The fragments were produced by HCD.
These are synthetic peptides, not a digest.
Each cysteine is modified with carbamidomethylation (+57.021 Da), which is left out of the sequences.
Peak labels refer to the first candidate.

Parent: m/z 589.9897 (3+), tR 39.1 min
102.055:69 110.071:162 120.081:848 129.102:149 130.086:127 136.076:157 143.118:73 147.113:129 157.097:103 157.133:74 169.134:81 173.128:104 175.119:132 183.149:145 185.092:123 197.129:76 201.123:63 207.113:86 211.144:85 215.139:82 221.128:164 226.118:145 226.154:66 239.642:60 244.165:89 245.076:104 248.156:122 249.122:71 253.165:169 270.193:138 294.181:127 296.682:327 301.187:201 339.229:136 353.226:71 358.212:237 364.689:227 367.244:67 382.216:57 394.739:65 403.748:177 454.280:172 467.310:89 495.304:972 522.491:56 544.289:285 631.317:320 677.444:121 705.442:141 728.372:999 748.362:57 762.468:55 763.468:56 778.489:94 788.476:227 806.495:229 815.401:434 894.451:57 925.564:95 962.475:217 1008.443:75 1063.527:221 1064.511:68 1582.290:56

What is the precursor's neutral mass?
(m/z − 1.00728) × 3 = 1766.947 Da.

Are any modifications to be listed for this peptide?
Negative.

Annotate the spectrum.
147.113 is y1, 244.165 is y2, 301.187 is y3, 358.212 is y4, 544.289 is y5, 631.317 is y6, 728.372 is y7, 364.689 is y7++, 815.401 is y8, 962.475 is y9, 1063.527 is y10, 270.193 is b2, 367.244 is b3, 495.304 is b4, 248.156 is b4++, 296.682 is b5++, 705.442 is b6, 353.226 is b6++, 806.495 is b7, 403.748 is b7++, 129.102 is y1-H2O, 130.086 is y1-NH3, 226.154 is y2-H2O, 253.165 is b2-NH3, 175.119 is b3-H2O++, 239.642 is b4-NH3++, 788.476 is b7-H2O, 394.739 is b7-H2O++, 467.310 is a4, 677.444 is a6, 778.489 is a7, 157.097 is int(SP-CO), 183.149 is int(PL-CO), 185.092 is int(SP), 197.129 is int(LT-H2O), 211.144 is int(PL), 215.139 is int(LT), 221.128 is int(TF-CO), 226.118 is int(PQ), 249.122 is int(TF), 120.081 is imm(F)

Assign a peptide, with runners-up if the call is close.
LRPQPLTFSPSWGGPK (confidence 0.99)

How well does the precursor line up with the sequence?
Expected m/z 589.9895; deviation +0.3 ppm.